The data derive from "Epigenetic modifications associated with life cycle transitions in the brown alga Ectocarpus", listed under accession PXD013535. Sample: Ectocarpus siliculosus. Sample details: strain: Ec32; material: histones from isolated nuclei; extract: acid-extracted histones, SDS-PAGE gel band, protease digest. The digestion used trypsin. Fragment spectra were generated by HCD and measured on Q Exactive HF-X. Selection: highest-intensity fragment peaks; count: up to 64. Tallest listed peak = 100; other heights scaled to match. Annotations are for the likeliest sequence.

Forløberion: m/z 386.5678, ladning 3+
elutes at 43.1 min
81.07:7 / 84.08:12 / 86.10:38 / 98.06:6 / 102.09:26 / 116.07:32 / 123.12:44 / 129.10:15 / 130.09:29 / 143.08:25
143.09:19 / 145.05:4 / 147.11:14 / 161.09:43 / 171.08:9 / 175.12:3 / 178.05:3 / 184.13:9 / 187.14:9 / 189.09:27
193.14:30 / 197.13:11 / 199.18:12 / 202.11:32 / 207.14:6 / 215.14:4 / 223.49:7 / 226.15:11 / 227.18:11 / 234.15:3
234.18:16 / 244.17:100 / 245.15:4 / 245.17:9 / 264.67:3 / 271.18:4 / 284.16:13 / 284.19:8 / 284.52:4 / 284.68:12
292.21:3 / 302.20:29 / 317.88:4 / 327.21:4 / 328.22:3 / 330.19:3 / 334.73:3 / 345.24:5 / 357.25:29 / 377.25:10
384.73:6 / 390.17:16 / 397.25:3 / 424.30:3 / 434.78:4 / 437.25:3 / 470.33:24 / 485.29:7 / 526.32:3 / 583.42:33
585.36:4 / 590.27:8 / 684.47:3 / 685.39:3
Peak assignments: y1 +K (147.11), y2 +S (234.15), y1-H2O (129.10), y1-NH3 (130.09), b4-H2O (437.25), imm K-NH3 (84.08), imm L/I (86.10)
Peptide matches:
#1 QLVNLDKLSK (0.60)
#2 another sequence or form (0.40)
Observed mass: 1156.682 Da